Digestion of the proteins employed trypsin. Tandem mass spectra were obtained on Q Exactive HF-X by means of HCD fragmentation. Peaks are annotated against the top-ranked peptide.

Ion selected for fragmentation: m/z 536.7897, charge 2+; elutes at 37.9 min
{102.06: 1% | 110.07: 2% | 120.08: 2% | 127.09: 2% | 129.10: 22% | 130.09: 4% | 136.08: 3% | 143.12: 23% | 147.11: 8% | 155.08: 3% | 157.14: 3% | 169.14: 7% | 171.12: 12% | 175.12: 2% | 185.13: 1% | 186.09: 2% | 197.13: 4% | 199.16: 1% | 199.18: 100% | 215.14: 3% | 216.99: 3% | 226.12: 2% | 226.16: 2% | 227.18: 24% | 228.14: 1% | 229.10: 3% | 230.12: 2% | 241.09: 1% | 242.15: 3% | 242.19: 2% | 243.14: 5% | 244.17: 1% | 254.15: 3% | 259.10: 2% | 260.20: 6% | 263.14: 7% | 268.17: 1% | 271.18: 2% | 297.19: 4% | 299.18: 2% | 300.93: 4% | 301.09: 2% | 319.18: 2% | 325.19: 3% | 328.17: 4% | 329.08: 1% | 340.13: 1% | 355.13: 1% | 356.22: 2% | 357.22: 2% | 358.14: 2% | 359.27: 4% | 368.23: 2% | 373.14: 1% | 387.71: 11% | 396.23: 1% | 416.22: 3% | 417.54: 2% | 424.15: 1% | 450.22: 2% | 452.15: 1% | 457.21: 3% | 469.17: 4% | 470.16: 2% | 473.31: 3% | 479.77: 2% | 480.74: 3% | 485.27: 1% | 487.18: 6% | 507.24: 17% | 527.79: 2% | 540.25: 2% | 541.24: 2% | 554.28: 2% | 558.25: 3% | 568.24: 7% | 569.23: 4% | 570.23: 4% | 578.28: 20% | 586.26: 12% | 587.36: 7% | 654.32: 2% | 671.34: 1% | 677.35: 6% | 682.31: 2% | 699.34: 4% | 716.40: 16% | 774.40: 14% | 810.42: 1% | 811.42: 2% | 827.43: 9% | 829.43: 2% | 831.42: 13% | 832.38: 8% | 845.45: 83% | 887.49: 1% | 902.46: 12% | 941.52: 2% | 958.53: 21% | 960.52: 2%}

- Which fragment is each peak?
  175.12  y1 +R
319.18  y3 +SG
450.22  y4 +M
507.24  y5 +G
578.28  y6 +A
677.35  y7 +V
774.40  y8 +P
387.71  y8^2
831.42  y9 +G
416.22  y9^2
902.46  y10 +A
171.12  b2 +GI
242.15  b3 +A
299.18  b4 +G
396.23  b5 +P
143.12  a2
271.18  a4
368.23  a5
527.79  precursor-H2O^2
226.12  int(AGP)
228.14  int(VAG)
254.15  int(GPV)
268.17  int(PVA)
325.19  int(AGPV)

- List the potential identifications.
  - GIAGPVAGMSGR, probability 0.99

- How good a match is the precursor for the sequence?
  Since the calculated m/z is 536.7820, the error works out to +14.3 ppm.

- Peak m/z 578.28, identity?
  It is y6 at m/z 578.28: the last 6 residues (AGMSGR), charge 1+.

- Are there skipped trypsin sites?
  No site was missed.

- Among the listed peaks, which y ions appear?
  y1, y3, y4, y5, y6, y7, y8, y9 and y10.